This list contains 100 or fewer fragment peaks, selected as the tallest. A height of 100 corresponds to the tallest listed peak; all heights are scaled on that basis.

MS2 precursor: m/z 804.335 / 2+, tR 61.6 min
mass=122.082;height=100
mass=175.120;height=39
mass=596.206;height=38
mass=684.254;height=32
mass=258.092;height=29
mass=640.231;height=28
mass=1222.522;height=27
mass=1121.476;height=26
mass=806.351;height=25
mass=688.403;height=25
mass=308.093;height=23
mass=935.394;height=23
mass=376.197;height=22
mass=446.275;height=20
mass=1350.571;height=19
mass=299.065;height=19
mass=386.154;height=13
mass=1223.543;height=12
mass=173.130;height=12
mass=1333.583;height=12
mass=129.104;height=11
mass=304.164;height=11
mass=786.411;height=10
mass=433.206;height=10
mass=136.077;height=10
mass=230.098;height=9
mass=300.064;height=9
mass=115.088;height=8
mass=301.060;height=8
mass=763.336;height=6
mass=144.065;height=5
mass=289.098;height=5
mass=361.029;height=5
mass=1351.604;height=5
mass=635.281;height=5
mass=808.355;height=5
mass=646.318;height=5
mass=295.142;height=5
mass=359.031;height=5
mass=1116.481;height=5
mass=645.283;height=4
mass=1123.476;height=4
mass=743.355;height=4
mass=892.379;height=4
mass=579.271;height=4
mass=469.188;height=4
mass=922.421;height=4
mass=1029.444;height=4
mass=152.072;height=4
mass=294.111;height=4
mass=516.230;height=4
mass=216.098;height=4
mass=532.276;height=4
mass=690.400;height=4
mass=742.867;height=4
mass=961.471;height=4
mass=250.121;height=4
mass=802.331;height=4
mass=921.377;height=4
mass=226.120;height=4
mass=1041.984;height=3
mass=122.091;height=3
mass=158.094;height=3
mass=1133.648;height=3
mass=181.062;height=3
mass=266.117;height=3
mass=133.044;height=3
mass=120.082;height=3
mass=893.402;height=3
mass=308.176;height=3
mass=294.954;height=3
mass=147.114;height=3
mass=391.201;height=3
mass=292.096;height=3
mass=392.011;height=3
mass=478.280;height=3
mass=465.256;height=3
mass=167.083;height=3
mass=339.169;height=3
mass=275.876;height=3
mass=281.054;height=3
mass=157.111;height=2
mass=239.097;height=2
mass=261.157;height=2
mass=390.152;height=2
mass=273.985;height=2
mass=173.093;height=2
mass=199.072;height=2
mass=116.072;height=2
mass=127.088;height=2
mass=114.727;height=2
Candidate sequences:
- PC(cam)QTWEC(cam)NVEER (confidence 0.99)
Theoretical neutral mass: 1606.6504 Da
Explained intensity: 30%
Backbone bonds with an ion: 10 of 11
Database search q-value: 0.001
Precursor neutral mass: 1606.655 Da
Annotation:
133.044  immonium C(cam)
157.111  y1-H2O+
158.094  y1-NH3+
175.120  y1+
230.098  a2+
258.092  b2+
304.164  y2+
386.154  b3+
433.206  y3+
469.188  b4-H2O+
532.276  y4+
646.318  y5+
802.331  b6+
806.351  y6+
935.394  y7+
1121.476  y8+
1222.522  y9+
1350.571  y10+

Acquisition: Species in the dataset: Ixodes scapularis and Oryctolagus cuniculus. Laser-captured cement from skin cryosections extracted in urea buffer, reduced (TCEP), alkylated (iodoacetamide), trypsin-digested in solution; nanoflow reversed-phase C18 LC-MS/MS on Easy NanoLC II with Q Exactive, searched against tick and rabbit proteins. Experimental condition: extract: urea protein extract, trypsin digest. Enzymatic digestion was performed using trypsin. Measurements were performed with Q Exactive HF as the instrument.